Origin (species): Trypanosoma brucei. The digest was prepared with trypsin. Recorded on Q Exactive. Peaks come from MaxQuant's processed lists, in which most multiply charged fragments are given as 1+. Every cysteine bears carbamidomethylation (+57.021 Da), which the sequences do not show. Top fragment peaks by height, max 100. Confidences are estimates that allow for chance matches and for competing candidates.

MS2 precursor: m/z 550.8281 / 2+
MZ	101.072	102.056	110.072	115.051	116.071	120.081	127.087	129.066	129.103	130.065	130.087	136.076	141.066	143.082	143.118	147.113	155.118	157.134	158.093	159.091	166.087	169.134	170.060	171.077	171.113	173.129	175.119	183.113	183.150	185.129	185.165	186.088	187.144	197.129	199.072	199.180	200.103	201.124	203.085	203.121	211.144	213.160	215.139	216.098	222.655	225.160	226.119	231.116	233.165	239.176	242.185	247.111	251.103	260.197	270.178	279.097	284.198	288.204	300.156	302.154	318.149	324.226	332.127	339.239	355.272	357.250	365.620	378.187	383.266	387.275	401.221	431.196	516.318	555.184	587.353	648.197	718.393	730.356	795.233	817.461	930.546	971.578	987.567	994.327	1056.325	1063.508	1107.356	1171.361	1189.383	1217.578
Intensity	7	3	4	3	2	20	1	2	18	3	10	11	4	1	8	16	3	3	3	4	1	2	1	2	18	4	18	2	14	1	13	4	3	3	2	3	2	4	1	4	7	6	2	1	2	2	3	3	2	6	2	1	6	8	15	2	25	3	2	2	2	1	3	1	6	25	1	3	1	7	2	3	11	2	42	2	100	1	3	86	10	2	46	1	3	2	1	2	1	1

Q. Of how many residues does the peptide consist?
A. Residues: 10.

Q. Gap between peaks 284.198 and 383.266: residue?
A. Gap 99.068: valine (V), residue mass 99.068.

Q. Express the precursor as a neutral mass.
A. 1099.642 Da, where the mass equals 2 times (m/z − 1.00728).

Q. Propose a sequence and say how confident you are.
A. IGIVMAEVLR
Assignment confidence: 99%
Other possibilities: none close

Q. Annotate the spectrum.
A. 102.056: imm. E, 143.118: a2+, 158.093: y1-NH3+, 171.113: b2+, 175.119: y1+, 185.165: internal-IV-CO, 203.085: internal-MA, 203.121: internal-VM-CO, 213.160: internal-IV, 231.116: internal-VM, 284.198: b3+, 288.204: y2+, 300.156: internal-AEV, 302.154: internal-VMA, 332.127: internal-MAE, 355.272: a4+, 383.266: b4+, 387.275: y3+, 401.221: internal-GIVM, 431.196: internal-VMAE, 516.318: y4+, 587.353: y5+, 718.393: y6+, 817.461: y7+, 930.546: y8+, 987.567: y9+

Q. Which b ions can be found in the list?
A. b2, b3 and b4.

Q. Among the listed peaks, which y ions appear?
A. y1, y2, y3, y4, y5, y6, y7, y8 and y9.

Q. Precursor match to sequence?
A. We calculate m/z 550.8285, so the error is -0.6 ppm.

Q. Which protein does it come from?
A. Bifunctional ligase/repressor BirA (birA, P06709, Escherichia coli), residues 153 to 162.